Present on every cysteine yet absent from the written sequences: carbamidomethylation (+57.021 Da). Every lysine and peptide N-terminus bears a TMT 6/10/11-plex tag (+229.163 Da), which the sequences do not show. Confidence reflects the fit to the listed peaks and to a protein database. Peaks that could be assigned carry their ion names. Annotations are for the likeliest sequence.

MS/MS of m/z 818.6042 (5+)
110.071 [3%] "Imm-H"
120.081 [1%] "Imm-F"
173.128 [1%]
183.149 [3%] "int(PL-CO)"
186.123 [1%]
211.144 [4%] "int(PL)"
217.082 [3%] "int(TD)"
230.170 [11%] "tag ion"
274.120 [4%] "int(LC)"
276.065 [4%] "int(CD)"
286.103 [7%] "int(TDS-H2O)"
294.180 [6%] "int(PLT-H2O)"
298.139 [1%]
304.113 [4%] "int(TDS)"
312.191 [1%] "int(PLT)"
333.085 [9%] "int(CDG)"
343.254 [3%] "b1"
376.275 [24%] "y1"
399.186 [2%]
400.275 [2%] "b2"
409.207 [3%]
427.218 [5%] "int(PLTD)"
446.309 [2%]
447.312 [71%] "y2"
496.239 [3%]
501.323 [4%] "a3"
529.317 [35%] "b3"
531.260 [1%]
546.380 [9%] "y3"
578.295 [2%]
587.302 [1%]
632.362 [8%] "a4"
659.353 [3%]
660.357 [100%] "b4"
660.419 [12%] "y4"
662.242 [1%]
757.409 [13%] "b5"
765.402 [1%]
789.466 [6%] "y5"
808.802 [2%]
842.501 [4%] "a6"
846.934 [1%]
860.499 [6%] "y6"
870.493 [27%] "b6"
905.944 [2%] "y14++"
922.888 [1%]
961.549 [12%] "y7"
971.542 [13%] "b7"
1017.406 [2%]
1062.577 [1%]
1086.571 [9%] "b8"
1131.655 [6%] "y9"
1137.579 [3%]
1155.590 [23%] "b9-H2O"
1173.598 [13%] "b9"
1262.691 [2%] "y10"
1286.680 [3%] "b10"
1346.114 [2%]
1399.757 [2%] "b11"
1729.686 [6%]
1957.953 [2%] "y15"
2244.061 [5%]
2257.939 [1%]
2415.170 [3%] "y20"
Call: IGEMPLTDSILCDGLTDAFHNCHMGITAENVAK (0.99)
Elemental formula: C169[13C]8H284N44[15N]2O56S4
Calculated monoisotopic mass: 4087.9881 Da
Explained intensity: 91%
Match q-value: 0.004
Protein: Acetyl-CoA acetyltransferase, cytosolic (ACAT2, Q9BWD1)
Species: Homo sapiens
Precursor neutral mass: 4087.985 Da

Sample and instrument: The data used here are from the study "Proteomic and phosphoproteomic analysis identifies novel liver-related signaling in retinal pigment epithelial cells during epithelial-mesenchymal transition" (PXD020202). The sample derives from Homo sapiens. The sample: strain: hiPSC-derived retinal pigment epithelium (from IMR-90 fibroblast iPSCs); material: cells. The digestion used trypsin. The peptides were measured on Q Exactive. Fragment peaks have been charge-reduced to 1+ wherever their charge could be determined.